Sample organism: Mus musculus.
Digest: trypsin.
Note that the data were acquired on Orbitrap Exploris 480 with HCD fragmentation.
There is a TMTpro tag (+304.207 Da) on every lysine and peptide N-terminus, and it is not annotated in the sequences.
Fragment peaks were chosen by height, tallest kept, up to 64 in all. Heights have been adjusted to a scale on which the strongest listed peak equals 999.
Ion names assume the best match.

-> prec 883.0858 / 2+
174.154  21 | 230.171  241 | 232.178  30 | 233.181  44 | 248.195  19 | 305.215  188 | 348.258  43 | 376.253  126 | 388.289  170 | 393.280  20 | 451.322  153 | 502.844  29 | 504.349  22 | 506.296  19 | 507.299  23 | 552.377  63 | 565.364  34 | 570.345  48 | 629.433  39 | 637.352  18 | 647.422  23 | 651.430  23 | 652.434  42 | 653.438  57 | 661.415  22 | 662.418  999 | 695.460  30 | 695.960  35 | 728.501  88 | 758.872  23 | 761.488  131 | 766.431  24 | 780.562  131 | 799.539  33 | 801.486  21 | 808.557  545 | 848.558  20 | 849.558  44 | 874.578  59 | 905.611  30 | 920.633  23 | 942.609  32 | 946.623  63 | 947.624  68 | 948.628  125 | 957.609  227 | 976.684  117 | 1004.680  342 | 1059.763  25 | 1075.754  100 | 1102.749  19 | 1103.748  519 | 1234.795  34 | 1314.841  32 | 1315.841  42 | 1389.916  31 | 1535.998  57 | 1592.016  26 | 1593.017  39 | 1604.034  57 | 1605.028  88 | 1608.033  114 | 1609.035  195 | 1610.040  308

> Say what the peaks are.
451.322 y1+
565.364 y2+
662.418 y3+
761.488 y4+
957.609 y6+
1389.916 y7+
695.460 y7++
376.253 b1+
808.557 b2+
905.611 b3+
1004.680 b4+
502.844 b4++
1103.748 b5+
552.377 b5++
1314.841 b7+
348.258 a1+
780.562 a2+
976.684 a4+
1075.754 a5+
874.578 parent-NH3++
629.433 int(KPV)
728.501 int(KPVV)
305.215 intact tag
695.960 y7++ 13C
1315.841 b7+ 13C

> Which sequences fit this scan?
AKPVVPNK
Match confidence: high, 99%

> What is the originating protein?
MAP7 domain-containing protein 2 (Map7d2, A2AG50), residues 628 to 635.

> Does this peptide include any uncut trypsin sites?
No, none.